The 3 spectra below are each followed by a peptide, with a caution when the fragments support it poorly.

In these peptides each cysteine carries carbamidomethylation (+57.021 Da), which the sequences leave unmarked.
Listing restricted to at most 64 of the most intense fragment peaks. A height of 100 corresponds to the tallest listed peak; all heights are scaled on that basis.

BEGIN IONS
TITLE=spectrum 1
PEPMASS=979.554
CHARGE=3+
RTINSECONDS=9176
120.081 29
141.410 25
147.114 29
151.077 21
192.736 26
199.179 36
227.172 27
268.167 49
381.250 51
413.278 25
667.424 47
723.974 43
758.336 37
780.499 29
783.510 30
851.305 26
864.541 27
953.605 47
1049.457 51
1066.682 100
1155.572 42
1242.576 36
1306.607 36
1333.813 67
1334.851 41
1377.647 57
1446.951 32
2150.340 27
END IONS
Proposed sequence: LIDVITKVALPIGIIASGIQYSM[Oxidation]YDVK (0.90)
Theoretical neutral mass: 2935.6344 Da
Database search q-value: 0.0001
Matched peaks: [(147.114, "y(1)"), (199.179, "a(2)"), (227.172, "b(2)"), (268.167, "internal-PIG"), (381.250, "internal-VALP"), (667.424, "b(13)(2+)"), (723.974, "b(14)(2+)"), (758.336, "y(6)"), (780.499, "b(15)(2+)"), (783.510, "b(7)"), (864.541, "b(8)-H2O"), (953.605, "b(9)"), (1049.457, "y(8)"), (1066.682, "b(10)"), (1155.572, "y(10)-CH4SO"), (1306.607, "y(11)"), (1377.647, "y(12)"), (1446.951, "b(14)")]

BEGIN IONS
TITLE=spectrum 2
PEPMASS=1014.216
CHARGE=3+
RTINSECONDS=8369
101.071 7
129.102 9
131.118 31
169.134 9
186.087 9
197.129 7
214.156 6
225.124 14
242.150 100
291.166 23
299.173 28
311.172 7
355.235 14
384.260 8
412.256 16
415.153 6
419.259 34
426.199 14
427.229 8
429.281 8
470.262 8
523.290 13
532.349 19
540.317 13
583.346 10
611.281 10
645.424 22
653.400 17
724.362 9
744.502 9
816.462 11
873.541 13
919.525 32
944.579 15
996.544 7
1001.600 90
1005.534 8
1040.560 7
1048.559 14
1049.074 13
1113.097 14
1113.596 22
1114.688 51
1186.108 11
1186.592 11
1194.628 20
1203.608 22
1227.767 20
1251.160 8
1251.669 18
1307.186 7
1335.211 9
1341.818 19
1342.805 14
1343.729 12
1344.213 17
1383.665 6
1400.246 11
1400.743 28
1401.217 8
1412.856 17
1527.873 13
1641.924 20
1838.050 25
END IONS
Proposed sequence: LQLGQLYESGNPVNDANLLGAEVLIKGSK (0.99)
Theoretical neutral mass: 3039.6241 Da
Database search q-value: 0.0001
Matched peaks: [(101.071, "imm(Q)"), (129.102, "y(1)-H2O"), (169.134, "internal-PV-CO"), (186.087, "internal-GQ"), (197.129, "internal-PV"), (214.156, "a(2)"), (225.124, "b(2)-NH3"), (242.150, "b(2)"), (291.166, "y(3)"), (299.173, "internal-QLG"), (311.172, "internal-NPV"), (355.235, "b(3)"), (384.260, "a(4)"), (412.256, "b(4)"), (419.259, "y(4)"), (426.199, "internal-PVND"), (427.229, "internal-QLGQ"), (523.290, "b(5)-NH3"), (532.349, "y(5)"), (540.317, "b(5)"), (611.281, "internal-PVNDAN"), (645.424, "y(6)"), (653.400, "b(6)"), (744.502, "y(7)"), (816.462, "b(7)"), (873.541, "y(8)"), (919.525, "y(18)(2+)"), (944.579, "y(9)"), (996.544, "y(20)-NH3(2+)"), (1001.600, "y(10)"), (1048.559, "y(21)(2+)"), (1113.097, "y(22)(2+)"), (1113.596, "y(22)(2+) 13C"), (1114.688, "y(11)"), (1186.108, "y(23)-NH3(2+)"), (1186.592, "b(11)-NH3"), (1194.628, "y(23)(2+)"), (1203.608, "b(11)"), (1227.767, "y(12)"), (1251.160, "y(24)(2+)"), (1251.669, "y(24)(2+) 13C"), (1335.211, "y(26)-NH3(2+)"), (1341.818, "y(13)"), (1343.729, "y(26)(2+)"), (1400.246, "y(27)(2+)"), (1400.743, "y(27)(2+) 13C"), (1412.856, "y(14)"), (1527.873, "y(15)"), (1641.924, "y(16)"), (1838.050, "y(18)")]

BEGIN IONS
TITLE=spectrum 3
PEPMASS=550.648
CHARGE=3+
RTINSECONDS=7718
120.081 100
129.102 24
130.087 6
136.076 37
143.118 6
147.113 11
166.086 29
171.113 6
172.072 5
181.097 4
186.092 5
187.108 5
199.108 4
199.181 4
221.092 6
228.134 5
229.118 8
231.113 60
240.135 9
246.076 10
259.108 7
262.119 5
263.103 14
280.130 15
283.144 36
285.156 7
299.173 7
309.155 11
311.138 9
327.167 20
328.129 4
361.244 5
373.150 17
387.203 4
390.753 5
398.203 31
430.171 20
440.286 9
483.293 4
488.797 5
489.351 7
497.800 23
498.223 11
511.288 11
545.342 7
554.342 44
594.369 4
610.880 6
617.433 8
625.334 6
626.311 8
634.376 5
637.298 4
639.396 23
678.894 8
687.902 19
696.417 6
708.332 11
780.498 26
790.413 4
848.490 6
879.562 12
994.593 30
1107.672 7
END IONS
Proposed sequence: [Gln->pyro-Glu]-QFNGLLDVYKKTLK (0.50) or [Gln->pyro-Glu]-QFNGLIDVYKKTLK (0.50)
I/L variants: identical fragment masses.
Matched peaks, assuming the first: [(120.081, "imm(F)"), (129.102, "y(1)-H2O"), (130.087, "y(1)-NH3"), (136.076, "imm(Y)"), (143.118, "internal-GL-CO"), (147.113, "y(1)"), (171.113, "internal-GL"), (172.072, "internal-NG"), (229.118, "internal-LD"), (231.113, "a(2)"), (259.108, "b(2)"), (262.119, "internal-FN"), (285.156, "internal-NGL"), (361.244, "y(3)"), (373.150, "b(3)"), (390.753, "y(6)(2+)"), (430.171, "b(4)"), (440.286, "y(7)(2+)"), (488.797, "y(8)-H2O(2+)"), (497.800, "y(8)(2+)"), (545.342, "y(9)-H2O(2+)"), (554.342, "y(9)(2+)"), (610.880, "y(10)(2+)"), (617.433, "y(5)"), (639.396, "y(11)(2+)"), (687.902, "y(12)-NH3(2+)"), (696.417, "y(12)(2+)"), (780.498, "y(6)"), (879.562, "y(7)"), (994.593, "y(8)"), (1107.672, "y(9)")]

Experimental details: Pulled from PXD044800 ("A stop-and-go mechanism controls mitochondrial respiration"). Derived from Saccharomyces cerevisiae. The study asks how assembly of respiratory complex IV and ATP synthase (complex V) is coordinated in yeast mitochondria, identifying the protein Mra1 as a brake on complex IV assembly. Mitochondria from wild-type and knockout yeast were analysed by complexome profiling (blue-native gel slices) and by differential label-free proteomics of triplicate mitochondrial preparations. Sample conditions: material: mitochondria. Digestion protease: trypsin. Tandem mass spectra were obtained on Orbitrap Exploris 480.